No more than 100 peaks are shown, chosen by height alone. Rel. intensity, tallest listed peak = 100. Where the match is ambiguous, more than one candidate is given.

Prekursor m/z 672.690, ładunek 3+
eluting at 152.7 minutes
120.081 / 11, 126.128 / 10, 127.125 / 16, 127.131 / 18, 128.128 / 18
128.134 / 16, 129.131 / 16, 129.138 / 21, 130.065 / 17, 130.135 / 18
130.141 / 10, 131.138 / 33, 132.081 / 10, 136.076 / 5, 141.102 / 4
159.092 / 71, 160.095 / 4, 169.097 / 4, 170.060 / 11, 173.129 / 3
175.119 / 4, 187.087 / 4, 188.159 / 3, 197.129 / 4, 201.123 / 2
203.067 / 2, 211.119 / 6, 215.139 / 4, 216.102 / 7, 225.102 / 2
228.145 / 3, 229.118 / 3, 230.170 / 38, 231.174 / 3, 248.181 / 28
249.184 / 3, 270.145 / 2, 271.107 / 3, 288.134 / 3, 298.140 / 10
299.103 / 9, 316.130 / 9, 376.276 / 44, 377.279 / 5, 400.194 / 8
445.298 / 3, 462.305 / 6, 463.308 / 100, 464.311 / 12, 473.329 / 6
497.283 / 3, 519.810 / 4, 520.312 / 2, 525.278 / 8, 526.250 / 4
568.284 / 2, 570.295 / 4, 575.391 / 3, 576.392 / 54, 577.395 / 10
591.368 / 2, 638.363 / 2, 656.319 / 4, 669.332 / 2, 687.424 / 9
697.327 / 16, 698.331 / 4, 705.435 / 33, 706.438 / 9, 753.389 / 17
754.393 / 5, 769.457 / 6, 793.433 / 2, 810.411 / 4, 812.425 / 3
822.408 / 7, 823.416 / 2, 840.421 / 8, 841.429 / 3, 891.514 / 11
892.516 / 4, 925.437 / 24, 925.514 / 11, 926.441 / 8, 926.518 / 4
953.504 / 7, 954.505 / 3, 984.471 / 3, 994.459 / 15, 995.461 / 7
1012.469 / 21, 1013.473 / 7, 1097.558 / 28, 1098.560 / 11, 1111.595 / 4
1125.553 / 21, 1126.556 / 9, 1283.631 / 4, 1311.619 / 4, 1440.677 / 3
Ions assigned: 463.308 y2, 159.092 immonium W, 576.392 y3, 376.276 y1, 230.170 tag ion, 705.435 y4, 131.138 reporter ion, 1097.558 a11, 925.437 b9, 1125.553 b11, 1012.469 b10, 129.138 reporter ion, 128.128 reporter ion, 127.131 reporter ion, 130.135 reporter ion, 128.134 reporter ion, 127.125 reporter ion, 697.327 b7, 129.131 reporter ion, 994.459 b10-H2O, 464.311 y2 M+1, 891.514 y5, 1098.560 a11 M+1, 130.141 reporter ion, 126.128 reporter ion, 298.140 internal-PAE, 577.395 y3 M+1, 316.130 internal-WE, 1126.556 b11 M+1, 687.424 y4-H2O, 706.438 y4 M+1, 400.194 b4, 926.441 b9 M+1, 995.461 b10-H2O M+1, 1013.473 b10 M+1, 377.279 y1 M+1, 810.411 b8, 656.319 b12++, 160.095 immonium W M+1, 892.516 y5 M+1, 698.331 b7 M+1, 169.097 internal-PA, 526.250 internal-PAEID, 141.102 internal-PA-CO, 229.118 internal-ID, 173.129 internal-SL-CO, 1440.677 b13, 984.471 a10, 288.134 internal-WE-CO, 228.145 internal-AR, 445.298 y2-H2O, 231.174 tag ion M+1, 203.067 internal-DS, 201.123 internal-SL, 568.284 b6, 669.332 a7
Proposed sequence: GDARPAEIDSLWEISK(tmt)
Est. probability: 99%
Modified residues: a TMT 6/10/11-plex tag on K16
Share of listed intensity explained: 76%
Cleavages seen: 11 of 15
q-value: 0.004
Residues whose order the peaks leave open: G1-R4, P5-A6

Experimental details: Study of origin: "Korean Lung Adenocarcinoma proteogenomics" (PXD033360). The sample was sourced from Homo sapiens. Protein digestion was performed with trypsin. The peptide ions were fragmented by HCD; the mass spectrometer was Q Exactive.